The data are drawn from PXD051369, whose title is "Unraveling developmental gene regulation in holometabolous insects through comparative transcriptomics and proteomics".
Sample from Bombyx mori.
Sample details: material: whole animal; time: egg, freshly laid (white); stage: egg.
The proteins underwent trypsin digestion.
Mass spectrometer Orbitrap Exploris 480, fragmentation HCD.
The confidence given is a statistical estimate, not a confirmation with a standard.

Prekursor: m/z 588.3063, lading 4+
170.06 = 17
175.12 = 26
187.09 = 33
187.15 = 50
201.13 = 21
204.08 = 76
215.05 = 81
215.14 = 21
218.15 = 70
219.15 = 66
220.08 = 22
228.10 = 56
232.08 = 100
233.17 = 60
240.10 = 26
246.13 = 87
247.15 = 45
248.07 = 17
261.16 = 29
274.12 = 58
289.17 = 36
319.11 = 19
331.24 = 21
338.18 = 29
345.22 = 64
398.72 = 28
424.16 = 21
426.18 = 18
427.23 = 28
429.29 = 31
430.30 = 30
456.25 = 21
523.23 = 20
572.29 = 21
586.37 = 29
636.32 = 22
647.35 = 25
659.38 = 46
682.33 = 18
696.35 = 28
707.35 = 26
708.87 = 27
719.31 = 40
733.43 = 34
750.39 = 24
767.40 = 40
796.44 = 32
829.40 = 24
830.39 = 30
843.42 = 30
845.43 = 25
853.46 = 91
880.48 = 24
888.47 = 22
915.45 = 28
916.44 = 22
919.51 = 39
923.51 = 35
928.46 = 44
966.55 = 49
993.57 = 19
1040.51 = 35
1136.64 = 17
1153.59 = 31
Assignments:
mz,ion
201.13,y2-NH3
204.08,a2
218.15,y2
232.08,b2
319.11,b3
331.24,y3
398.72,y7++
424.16,int GHND
427.23,y8++
430.30,y4
659.38,y6
796.44,y7
853.46,y8
923.51,y17++
966.55,y9
1136.64,y11
Suggested sequence: AC(cam)SWAARPWQGLIGHNDVLAK
How sure: very high, 99%
Other candidates: none close
Elemental formula: C105H160N32O28S
Calculated mass: 2349.1801 Da
Precursor mass error: +6.8 ppm
Share of listed intensity explained: 30%
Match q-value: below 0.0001
Protein: Transferrin (692564, O97158)
Position in protein: 283-303
Precursor neutral mass: 2349.196 Da